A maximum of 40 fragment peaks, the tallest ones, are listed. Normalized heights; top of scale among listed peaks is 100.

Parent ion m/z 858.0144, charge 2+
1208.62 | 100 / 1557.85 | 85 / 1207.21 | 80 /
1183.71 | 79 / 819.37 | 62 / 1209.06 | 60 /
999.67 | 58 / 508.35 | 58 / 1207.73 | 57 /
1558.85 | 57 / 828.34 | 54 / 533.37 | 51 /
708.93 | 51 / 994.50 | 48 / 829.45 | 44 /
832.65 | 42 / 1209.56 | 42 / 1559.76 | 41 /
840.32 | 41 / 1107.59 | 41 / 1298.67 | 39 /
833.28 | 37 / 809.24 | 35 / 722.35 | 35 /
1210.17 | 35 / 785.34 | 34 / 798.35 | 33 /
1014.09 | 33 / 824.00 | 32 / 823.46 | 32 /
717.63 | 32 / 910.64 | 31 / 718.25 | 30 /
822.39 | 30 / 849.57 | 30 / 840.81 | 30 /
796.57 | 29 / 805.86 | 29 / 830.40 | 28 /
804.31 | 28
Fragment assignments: y2 508.35, y4 722.35, b2 533.37, b8 1207.73
Proposed peptide: [TMTpro]-LDALFEITGK[TMTpro]
Match confidence: 0.90
Lower-ranked matches: none
Monoisotopic mass: 1714.0162 Da | Precursor error: -1.1 ppm | Protein match: Probable phosphoketolase (KY5_7543c, A0A291QLH4) | Species: Streptomyces formicae

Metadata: This one is from Streptomyces formicae. Sample conditions: material: whole-cell biomass; medium: SFM agar; time: 5 days growth. The digestion used trypsin. MS instrument: Orbitrap Eclipse | fragmentation: CID. Fragment m/z values are accurate only to about 0.5.